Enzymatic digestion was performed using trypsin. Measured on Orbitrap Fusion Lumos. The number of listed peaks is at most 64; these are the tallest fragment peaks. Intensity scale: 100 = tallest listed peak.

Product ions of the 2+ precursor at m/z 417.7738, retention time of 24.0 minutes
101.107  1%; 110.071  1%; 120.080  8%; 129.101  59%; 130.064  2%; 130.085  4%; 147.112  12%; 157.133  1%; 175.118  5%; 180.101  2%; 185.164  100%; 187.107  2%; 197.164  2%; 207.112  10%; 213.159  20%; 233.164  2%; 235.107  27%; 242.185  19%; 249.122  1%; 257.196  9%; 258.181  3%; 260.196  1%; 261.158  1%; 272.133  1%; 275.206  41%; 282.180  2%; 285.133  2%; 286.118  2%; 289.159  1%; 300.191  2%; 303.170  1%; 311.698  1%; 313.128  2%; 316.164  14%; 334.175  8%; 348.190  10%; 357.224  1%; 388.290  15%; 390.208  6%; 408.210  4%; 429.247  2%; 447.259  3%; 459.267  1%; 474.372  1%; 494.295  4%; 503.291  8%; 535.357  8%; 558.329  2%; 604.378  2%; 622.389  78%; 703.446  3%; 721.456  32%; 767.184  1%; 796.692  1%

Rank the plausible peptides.
IVSFIKK
Probability correct: 0.99

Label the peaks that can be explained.
* 147.112 = y1
* 275.206 = y2
* 388.290 = y3
* 535.357 = y4
* 622.389 = y5
* 311.698 = y5(2+)
* 721.456 = y6
* 213.159 = b2
* 300.191 = b3
* 447.259 = b4
* 129.101 = y1-H2O
* 130.085 = y1-NH3
* 257.196 = y2-H2O
* 258.181 = y2-NH3
* 604.378 = y5-H2O
* 703.446 = y6-H2O
* 282.180 = b3-H2O
* 429.247 = b4-H2O
* 185.164 = a2
* 187.107 = int(VS)
* 207.112 = int(SF-CO)
* 233.164 = int(FI-CO)
* 235.107 = int(SF)
* 242.185 = int(IK)
* 261.158 = int(FI)
* 316.164 = int(VSF-H2O)
* 334.175 = int(VSF)
* 348.190 = int(SFI)
* 101.107 = immonium K
* 120.080 = immonium F

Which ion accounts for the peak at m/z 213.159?
The ion observed at m/z 213.159 is b2. It represents the first 2 residues (IV), charge 1+.

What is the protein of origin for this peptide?
Peptidase family S33 (Fjoh_1717, A5FJ69), residues 309 to 315.

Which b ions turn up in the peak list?
b2, b3 and b4.